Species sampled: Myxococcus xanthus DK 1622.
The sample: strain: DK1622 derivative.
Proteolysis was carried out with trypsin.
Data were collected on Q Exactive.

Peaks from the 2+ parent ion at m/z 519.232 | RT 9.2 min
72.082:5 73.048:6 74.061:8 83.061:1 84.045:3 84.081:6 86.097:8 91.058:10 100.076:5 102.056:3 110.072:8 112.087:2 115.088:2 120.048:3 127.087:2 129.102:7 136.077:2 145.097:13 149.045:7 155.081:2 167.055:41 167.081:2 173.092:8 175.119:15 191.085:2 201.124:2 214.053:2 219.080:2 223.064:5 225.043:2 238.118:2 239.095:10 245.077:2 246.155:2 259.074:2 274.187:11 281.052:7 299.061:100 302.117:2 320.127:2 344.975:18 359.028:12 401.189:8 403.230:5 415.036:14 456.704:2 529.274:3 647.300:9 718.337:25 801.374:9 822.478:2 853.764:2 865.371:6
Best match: ATM[Oxidation]AEDEVR
Match probability: 99%
Modifications: oxidation on M3 | Calculated monoisotopic mass: 1036.4495 Da | Intensity explained: 29% | Cleavages seen: 6 of 8 | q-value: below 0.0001 | Neutral mass: 1036.449 Da
Assignments: 72.082 -> Imm-V, 74.061 -> Imm-T, 84.045 -> Imm-E-H2O, 102.056 -> Imm-E, 112.087 -> Imm-R-NH3, 145.097 -> a2, 155.081 -> b2-H2O, 173.092 -> b2, 175.119 -> y1, 274.187 -> y2, 302.117 -> b3-H2O, 320.127 -> b3, 403.230 -> y3, 647.300 -> y5, 718.337 -> y6, 801.374 -> y7-CH4SO, 865.371 -> y7